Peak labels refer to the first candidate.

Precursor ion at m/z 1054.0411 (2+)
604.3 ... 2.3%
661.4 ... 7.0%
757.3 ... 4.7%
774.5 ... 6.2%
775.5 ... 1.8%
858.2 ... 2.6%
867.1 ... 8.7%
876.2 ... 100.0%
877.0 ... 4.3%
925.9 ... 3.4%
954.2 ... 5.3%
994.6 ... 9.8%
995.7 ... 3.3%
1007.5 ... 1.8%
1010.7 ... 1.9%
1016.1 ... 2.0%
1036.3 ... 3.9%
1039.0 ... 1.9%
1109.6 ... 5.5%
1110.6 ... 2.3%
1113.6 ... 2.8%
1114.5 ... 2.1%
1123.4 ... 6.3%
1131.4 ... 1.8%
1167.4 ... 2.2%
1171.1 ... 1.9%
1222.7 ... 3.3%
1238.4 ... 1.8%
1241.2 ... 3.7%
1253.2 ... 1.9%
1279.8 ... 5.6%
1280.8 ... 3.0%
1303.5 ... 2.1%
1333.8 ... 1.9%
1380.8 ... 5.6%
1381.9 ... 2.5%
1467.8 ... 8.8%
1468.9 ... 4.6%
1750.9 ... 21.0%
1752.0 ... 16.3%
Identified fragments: 604.3: y5, 661.4: y6 +G, 774.5: y7 +I, 994.6: y9 +GY, 1109.6: y10 +D, 1222.7: y11 +L, 1279.8: y12 +G, 1380.8: y13 +T, 1467.8: y14 +S, 1750.9: y16 +PW, 876.2: y16^2, 954.2: y18^2 +GV, 1113.6: b11, 867.1: y16-H2O^2, 775.5: y7 isotope, 995.7: y9 isotope, 1110.6: y10 isotope, 1114.5: b11 isotope, 1280.8: y12 isotope, 1381.9: y13 isotope, 1468.9: y14 isotope, 1752.0: y16 isotope
Possible identities:
1) SIGVPWSTGLDGYIGSEQLK (prob. 99%)
Modifications: none
Chemical formula: C95H147N23O31
Precursor error: +2.0 ppm
Matched intensity: 82%
Backbone bonds with an ion: 11 of 19
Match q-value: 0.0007
Precursor neutral mass: 2106.068 Da
Residues whose order the peaks leave open: S1-I2, G3-V4, P5-W6, G12-Y13, S16-K20

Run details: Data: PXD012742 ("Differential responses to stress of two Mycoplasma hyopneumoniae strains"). The study covers Mesomycoplasma hyopneumoniae J and Mesomycoplasma hyopneumoniae 7448. The sample: strain: 7448; treatment: control (no stress). The protease used was trypsin. The measurements used LTQ Orbitrap Elite as the mass spectrometer and CID for fragmentation. Low-resolution MS/MS; allow 0.5 m/z on fragment masses.